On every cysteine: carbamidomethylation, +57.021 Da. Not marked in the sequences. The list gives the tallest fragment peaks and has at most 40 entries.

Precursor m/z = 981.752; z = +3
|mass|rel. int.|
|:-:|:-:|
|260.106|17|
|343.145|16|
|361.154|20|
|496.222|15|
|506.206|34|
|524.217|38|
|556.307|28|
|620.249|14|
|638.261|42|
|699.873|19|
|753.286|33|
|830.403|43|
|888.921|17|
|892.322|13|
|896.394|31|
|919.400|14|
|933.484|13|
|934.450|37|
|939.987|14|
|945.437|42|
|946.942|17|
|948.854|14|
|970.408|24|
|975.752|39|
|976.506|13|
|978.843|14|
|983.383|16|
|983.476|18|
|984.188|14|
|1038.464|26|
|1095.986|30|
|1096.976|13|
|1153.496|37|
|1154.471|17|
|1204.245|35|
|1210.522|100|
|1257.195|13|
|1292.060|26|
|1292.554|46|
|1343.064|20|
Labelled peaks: {"556.307": "y5", "934.450": "y8 +CAF", "699.873": "y12^2", "830.403": "y14^2 +TC", "945.437": "y16^2 +DD", "1038.464": "y17^2 +W", "1095.986": "y18^2 +D", "1153.496": "y19^2 +D", "1210.522": "y20^2 +N", "1292.060": "y21^2 +Y", "260.106": "b3 +MGA", "361.154": "b4 +T", "524.217": "b5 +Y", "638.261": "b6 +N", "753.286": "b7 +D", "892.322": "b15^2", "948.854": "b16^2 +L", "343.145": "b4-H2O", "506.206": "b5-H2O", "620.249": "b6-H2O", "496.222": "a5", "975.752": "precursor-H2O^3", "1292.554": "y21^2 13C"}
Rank 1: MGATYNDDWDDTCTHLICAFPNTPK [very strong, 99%]
Calculated mass: 2942.2310 Da | Share of listed intensity explained: 71% | Bond coverage: 13 of 24 | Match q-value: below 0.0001 | Measured neutral mass: 2942.234 Da

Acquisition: This sample is of Adineta vaga origin. Sample conditions: material: whole animal soluble protein extract. Protein digestion was performed with trypsin. The data come from timsTOF Pro.